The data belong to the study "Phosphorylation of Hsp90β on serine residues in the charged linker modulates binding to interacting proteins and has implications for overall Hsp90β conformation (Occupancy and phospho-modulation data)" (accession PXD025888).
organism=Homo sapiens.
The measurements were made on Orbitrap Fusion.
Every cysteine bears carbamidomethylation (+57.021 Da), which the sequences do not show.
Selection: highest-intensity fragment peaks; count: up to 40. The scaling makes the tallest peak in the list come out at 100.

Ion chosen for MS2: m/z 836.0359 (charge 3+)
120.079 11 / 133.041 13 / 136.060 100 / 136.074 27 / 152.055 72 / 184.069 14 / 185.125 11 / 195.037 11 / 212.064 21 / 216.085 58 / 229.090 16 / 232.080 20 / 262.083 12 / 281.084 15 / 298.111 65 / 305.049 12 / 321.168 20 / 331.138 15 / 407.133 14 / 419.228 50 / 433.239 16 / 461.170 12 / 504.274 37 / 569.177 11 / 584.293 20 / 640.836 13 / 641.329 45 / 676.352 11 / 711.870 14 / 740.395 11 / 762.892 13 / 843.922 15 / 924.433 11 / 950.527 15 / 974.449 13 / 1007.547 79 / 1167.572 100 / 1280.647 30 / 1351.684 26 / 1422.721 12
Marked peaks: 120.079 is F immonium, 133.041 is C(cam) immonium, 136.074 is Y immonium, 185.125 is y1, 212.064 is b2-NH3, 229.090 is b2, 262.083 is int. TC, 298.111 is b3-H3PO4, 321.168 is y5²⁺, 331.138 is int. ICG, 419.228 is y7²⁺, 433.239 is y3, 461.170 is b4-H3PO4, 504.274 is y4, 584.293 is y10²⁺, 640.836 is y11²⁺, 641.329 is y5, 676.352 is y12²⁺, 711.870 is y13²⁺, 740.395 is y6, 843.922 is y15²⁺, 950.527 is y8, 974.449 is y17²⁺, 1007.547 is y9, 1167.572 is y10, 1280.647 is y11, 1351.684 is y12, 1422.721 is y13
Matches:
* NNS[Phospho]YTCYTAAICGLPVHATFR[Label:13C(6)15N(4)]	95%
PTMs: phosphorylation on S3 and a heavy SILAC label on R21 | Molecular formula: C99[13C]6H159N26[15N]4O35PS2 | Calculated mass: 2505.0846 Da | Error: +0.5 ppm | Intensity explained: 68% | Backbone bonds with an ion: 15 of 20 | From protein: Sodium-dependent phosphate transporter 2 (SLC20A2, Q08357) | Location: 383-403 | Taxon: Homo sapiens | Neutral mass: 2505.086 Da